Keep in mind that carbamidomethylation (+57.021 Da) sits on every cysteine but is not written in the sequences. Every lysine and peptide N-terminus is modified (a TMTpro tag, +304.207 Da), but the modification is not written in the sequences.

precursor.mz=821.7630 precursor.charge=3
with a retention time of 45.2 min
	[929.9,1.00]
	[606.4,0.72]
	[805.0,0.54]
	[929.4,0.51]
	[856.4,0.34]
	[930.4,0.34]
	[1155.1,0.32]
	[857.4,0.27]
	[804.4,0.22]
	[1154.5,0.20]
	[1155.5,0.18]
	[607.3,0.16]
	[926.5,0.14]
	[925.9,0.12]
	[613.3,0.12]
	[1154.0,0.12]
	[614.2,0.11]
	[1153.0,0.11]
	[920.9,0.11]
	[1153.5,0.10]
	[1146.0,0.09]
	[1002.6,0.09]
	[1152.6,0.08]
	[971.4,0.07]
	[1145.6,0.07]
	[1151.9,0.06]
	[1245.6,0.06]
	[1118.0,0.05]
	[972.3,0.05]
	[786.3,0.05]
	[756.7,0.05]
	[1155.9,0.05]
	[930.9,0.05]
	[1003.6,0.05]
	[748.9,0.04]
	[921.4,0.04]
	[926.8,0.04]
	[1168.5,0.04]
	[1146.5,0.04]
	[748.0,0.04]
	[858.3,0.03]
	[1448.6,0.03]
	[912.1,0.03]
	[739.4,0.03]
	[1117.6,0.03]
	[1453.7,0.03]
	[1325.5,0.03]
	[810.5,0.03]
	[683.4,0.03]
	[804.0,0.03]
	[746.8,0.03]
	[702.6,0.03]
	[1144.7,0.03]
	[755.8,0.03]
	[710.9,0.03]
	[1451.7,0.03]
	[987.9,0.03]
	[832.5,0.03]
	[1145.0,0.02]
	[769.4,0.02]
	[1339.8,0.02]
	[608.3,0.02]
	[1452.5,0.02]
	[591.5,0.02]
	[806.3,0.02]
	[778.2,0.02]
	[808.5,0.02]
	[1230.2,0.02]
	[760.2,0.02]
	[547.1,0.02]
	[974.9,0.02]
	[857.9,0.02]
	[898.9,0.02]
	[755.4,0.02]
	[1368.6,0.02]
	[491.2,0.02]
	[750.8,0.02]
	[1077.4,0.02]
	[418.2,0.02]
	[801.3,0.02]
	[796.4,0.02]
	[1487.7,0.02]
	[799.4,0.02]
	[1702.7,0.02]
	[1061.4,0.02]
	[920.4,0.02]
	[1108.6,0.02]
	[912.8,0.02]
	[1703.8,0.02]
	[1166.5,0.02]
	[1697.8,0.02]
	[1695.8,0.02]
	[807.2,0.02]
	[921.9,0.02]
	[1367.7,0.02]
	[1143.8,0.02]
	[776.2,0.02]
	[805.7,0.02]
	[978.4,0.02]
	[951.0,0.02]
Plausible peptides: {"SVDPENNKDGGEPGGNIR": 0.99}
Mods: only the fixed ones
Chemical formula: C90[13C]14H169N27[15N]4O37
Theoretical neutral mass: 2462.2647 Da
Mass error: +1.0 ppm
Share of listed intensity explained: 37%
Cleavages seen: 7 of 17
Protein: Putative large secreted protein (KY5_1825, A0A291Q5T2)
Taxon: Streptomyces formicae
What each peak is: 606.4 -> b3 | 607.3 -> b3 isotope | 613.3 -> y6 | 702.6 -> y11++ | 804.4 -> b9++ or a5 | 832.5 -> b5 | 856.4 -> y9 | 920.9 -> y15-H2O++ or y15-NH3++ | 926.5 -> b12++ | 929.9 -> y15++ | 971.4 -> y10 | 972.3 -> y10 isotope | 1145.0 -> b17++

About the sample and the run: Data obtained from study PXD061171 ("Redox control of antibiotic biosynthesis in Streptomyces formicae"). This sample is of Streptomyces formicae origin. The sample: material: whole-cell biomass; medium: SFM agar; time: 5 days growth. The protein sample was treated with trypsin for digestion. Acquisition: CID on Orbitrap Eclipse. Expect fragment mass errors of up to 0.5 m/z.